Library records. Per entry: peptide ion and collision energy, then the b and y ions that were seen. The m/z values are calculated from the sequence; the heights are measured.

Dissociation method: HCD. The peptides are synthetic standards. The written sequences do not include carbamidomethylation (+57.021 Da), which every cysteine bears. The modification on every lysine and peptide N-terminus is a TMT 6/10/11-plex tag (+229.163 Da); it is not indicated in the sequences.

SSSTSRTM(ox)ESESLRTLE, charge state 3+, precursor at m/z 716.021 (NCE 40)
148.060 (51) <y1>
261.145 (32) <y2>
317.202 (51) <b1>
404.234 (64) <b2>
418.227 (60) <b6++>
468.751 (19) <b7++>
491.266 (74) <b3>
518.293 (28) <y4>
592.314 (92) <b4>
631.377 (26) <y5>
679.346 (96) <b5>
714.827 (26) <b11++>
718.409 (100) <y6>
758.343 (30) <b12++>
847.452 (43) <y7>
934.484 (89) <y8>
936.495 (17) <b7>
943.460 (13) <b15++>
1063.527 (43) <y9>

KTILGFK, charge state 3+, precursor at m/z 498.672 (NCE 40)
262.176 (1) <y2++>
294.218 (26) <b1++>
344.742 (94) <b2++>
376.276 (45) <y1>
401.284 (68) <b3++>
457.826 (28) <b4++>
486.336 (29) <b5++>
523.344 (23) <y2>
559.871 (8) <b6++>
580.366 (100) <y3>
587.428 (15) <b1>
688.476 (16) <b2>
693.450 (74) <y4>
801.560 (14) <b3>
806.534 (18) <y5>
907.581 (28) <y6>
914.644 (8) <b4>
971.665 (11) <b5>
1118.734 (3) <b6>

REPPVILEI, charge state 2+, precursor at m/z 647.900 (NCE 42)
132.102 (8) <y1>
261.145 (5) <y2>
355.213 (62) <b4++>
386.271 (25) <b1>
404.748 (100) <b5++>
461.290 (65) <b6++>
487.313 (10) <y4>
515.314 (25) <b2>
517.832 (22) <b7++>
582.353 (10) <b8++>
612.367 (1) <b3>
709.419 (5) <b4>
780.487 (51) <y7>
808.488 (57) <b5>
921.572 (30) <b6>
1034.656 (4) <b7>
1163.699 (3) <b8>